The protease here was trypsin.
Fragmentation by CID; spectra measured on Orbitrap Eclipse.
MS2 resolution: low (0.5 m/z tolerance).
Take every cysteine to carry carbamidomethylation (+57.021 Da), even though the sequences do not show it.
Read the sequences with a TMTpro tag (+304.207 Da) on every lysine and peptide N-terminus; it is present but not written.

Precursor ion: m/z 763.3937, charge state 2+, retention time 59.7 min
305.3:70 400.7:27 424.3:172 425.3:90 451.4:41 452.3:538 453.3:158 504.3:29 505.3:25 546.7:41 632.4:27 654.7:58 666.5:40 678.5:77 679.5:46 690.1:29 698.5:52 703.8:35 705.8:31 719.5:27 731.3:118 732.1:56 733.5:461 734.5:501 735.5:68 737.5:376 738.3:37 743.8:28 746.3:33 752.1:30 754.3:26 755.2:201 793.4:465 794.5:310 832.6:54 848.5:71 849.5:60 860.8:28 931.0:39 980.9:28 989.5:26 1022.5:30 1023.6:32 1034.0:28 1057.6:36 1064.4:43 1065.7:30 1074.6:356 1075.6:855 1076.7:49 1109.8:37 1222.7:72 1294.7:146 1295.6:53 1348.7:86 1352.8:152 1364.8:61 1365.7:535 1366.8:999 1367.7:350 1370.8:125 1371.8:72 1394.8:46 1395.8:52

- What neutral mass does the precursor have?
  The calculation (m/z − 1.00728) × 2 returns 1524.773 Da.

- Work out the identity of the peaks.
  504.3 [y4], 632.4 [y6 +GA], 733.5 [y7 +T], 848.5 [y8 +D], 1074.6 [y10 +PE], 452.3 [b1 +F], 678.5 [b3 +PE], 793.4 [b4 +D], 1022.5 [b7 +TGA], 1222.7 [b9 +SL], 1057.6 [y10-NH3], 424.3 [a1], 453.3 [b1 13C], 794.5 [b4 13C]

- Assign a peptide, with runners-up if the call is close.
  FPEDTGASLER
Conf.: 99%

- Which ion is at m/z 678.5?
  At m/z 678.5: b3, corresponding to the first 3 residues (FPE), charge 1+.